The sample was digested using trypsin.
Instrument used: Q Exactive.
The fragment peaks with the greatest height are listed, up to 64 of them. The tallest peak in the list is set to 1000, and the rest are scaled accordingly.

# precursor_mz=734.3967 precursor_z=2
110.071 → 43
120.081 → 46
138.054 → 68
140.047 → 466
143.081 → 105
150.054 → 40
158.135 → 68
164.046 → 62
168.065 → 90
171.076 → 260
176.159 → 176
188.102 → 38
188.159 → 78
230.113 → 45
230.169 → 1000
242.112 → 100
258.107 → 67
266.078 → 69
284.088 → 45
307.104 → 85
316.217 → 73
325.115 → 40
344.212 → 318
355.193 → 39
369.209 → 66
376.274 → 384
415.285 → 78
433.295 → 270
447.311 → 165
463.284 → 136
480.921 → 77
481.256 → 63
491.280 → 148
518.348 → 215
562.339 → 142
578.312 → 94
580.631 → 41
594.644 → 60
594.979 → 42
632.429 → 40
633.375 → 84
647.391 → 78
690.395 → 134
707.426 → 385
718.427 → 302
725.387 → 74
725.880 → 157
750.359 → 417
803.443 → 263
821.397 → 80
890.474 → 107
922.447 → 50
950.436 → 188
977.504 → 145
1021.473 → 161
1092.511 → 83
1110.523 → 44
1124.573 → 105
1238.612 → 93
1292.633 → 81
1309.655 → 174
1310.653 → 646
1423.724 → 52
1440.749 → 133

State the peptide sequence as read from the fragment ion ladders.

The uncharged mass of the precursor at m/z 734.3967 (2+) is 1466.779 Da.

y ions in order from the C-terminus, measured from water plus a proton (19.018):
y1 376.274: +357.256 = K(+229.16)
y2 447.311: +71.037 = A
y3 518.348: +71.037 = A
y4 647.391: +129.043 = E
y5 718.427: +71.036 = A
y7 890.474: +172.047 = a gap, perhaps D + G
y8 977.504: +87.030 = S
y9 1124.573: +147.069 = F
From the last y ion to the intact peptide (MH+): 343.21 = N with the terminal +229.16

b series, N-terminal end first, starting from the mass of a proton (1.007):
b1 344.212: +343.205 = N with the terminal +229.16
b2 491.280: +147.068 = F
b3 578.312: +87.032 = S
b5 750.359: +172.047 = a gap, perhaps D + G
b6 821.397: +71.038 = A
b7 950.436: +129.039 = E
b8 1021.473: +71.037 = A
b9 1092.511: +71.038 = A
Beyond the last b ion, up to the whole peptide (MH+, less water): 357.26 = K(+229.16)

What the steps support is (+229.16)-NFS[172.047]AEAAK(+229.16); they leave the rest open.

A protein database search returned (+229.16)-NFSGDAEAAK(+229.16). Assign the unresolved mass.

Gap 172.047 -> GD (172.048)
The whole peptide comes to 1466.777 Da, against 1466.779 measured.

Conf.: 0.99
Ions assigned: cleaved tag (230.169), b5+ (750.359), y1+ (376.274), b1+ (344.212), y5+ (718.427), y3+ (518.348), b7+ (950.436), y2+ (447.311), b8+ (1021.473), parent-NH3++ (725.880), b2+ (491.280), y8+ (977.504), a2+ (463.284), y7+ (890.474), y9+ (1124.573), b3+ (578.312), b9+ (1092.511), b6+ (821.397), y4+ (647.391), parent-H2O++ (725.387), a1+ (316.217), a7+ (922.447), imm. F (120.081)